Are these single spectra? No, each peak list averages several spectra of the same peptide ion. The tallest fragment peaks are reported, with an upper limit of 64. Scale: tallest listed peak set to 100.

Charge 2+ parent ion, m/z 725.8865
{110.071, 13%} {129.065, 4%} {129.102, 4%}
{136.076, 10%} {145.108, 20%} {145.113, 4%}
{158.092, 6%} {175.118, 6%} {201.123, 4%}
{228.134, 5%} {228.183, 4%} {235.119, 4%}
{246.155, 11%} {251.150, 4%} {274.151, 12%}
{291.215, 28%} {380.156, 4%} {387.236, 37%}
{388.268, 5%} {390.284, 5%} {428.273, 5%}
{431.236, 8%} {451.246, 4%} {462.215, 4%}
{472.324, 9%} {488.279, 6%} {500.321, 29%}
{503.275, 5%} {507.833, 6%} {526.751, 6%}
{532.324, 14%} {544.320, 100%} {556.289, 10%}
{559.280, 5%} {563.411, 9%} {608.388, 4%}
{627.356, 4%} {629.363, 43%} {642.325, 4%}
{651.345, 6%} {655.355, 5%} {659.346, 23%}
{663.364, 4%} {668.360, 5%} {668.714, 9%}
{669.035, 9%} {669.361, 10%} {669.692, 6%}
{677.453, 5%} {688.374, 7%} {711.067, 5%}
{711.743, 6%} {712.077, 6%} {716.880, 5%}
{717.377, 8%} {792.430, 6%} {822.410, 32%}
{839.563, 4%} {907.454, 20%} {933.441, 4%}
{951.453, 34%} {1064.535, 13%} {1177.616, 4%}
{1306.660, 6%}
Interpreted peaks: 175.118 y1, 431.236 y3, 544.320 y4, 659.346 y5, 822.410 y6, 951.453 y7, 1064.535 y8, 1177.616 y9, 274.151 b1, 387.236 b2, 500.321 b3, 629.363 b4, 792.430 b5, 907.454 b6, 158.092 y1-NH3, 642.325 y5-NH3, 933.441 y7-H2O, 246.155 a1, 472.324 a3, 716.880 parent-H2O++, 717.377 parent-NH3++, 136.076 Imm-Y, 145.108 cleaved tag
Interpretation: [+144.1021]-ELLEYDLQQR
Reliability: 0.99
Close rivals: none
Mods: an iTRAQ 4-plex tag on the N-terminus
Molecular formula: C61[13C]3H103N16[15N]O21
Theoretical neutral mass: 1449.7585 Da
Matched intensity: 63%
Cleavages seen: 8 of 9
Order taken from the database: none

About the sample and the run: Material from Plasmodium falciparum was analysed. Fragmented by HCD.